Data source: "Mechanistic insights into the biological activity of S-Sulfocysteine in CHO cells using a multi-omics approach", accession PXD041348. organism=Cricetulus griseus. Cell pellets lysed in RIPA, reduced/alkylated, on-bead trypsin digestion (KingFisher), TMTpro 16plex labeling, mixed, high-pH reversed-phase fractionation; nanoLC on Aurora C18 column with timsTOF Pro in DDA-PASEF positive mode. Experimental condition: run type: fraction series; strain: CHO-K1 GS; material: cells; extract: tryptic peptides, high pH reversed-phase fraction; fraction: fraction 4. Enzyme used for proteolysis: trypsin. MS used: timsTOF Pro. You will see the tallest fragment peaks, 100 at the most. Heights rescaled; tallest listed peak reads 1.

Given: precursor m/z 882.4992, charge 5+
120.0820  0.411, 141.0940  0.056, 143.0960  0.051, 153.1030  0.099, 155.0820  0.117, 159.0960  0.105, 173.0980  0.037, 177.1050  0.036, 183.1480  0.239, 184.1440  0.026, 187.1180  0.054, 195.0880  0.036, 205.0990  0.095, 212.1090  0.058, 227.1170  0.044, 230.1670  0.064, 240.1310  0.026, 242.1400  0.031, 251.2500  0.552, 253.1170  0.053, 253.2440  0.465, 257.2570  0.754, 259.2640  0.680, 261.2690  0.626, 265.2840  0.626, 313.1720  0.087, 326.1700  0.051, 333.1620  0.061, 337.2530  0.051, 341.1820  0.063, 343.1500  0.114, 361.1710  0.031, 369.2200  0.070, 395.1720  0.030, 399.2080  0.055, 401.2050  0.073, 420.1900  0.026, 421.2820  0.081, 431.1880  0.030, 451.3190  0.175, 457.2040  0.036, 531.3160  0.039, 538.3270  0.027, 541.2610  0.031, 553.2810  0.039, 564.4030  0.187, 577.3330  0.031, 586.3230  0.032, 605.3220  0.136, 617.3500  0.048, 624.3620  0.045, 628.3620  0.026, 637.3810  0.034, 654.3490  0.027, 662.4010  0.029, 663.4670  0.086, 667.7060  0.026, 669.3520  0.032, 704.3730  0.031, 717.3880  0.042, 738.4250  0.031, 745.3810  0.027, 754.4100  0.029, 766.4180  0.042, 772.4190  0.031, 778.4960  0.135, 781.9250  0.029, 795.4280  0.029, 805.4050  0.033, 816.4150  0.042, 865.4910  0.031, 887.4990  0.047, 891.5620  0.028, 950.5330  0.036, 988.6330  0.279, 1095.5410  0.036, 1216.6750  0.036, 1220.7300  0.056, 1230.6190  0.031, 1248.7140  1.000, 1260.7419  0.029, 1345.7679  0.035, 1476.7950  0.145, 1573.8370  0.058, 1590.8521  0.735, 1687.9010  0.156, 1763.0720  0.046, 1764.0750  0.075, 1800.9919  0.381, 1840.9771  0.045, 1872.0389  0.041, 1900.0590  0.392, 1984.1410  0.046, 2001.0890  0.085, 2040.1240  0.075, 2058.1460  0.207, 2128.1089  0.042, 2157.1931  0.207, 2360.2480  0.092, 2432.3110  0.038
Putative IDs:
- (tmtpro)-GENPNK(tmtpro)PMNPLVTGVFGAIAGAASVFGNTPLDVIK(tmtpro), probability 99%
Modified residues: a TMTpro tag on the N-terminus, a TMTpro tag on K6 and a TMTpro tag on K35 | Chemical formula: C181[13C]21H326N44[15N]6O56S | Calculated monoisotopic mass: 4407.4446 Da | Bond coverage: 19 of 34 | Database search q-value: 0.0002 | Neutral mass: 4407.460 Da
Annotated peaks: immonium F at 120.08, int(PLD) at 326.17, int(FGNT) at 420.19, y1 at 451.32, int(PMNPL) at 553.28, y2 at 564.40, b3 at 605.32, y3 at 663.47, y4 at 778.50, b5 at 816.42, b12²⁺ at 950.53, y6 at 988.63, b18²⁺ at 1216.68, b6 at 1248.71, y9 at 1260.74, b7 at 1345.77, b8 at 1476.80, b9-NH3 at 1573.84, b9 at 1590.85, b10 at 1687.90, b11 at 1800.99, b12 at 1900.06, b13 at 2001.09, b14-H2O at 2040.12, b14 at 2058.15, b15 at 2157.19, b18 at 2432.31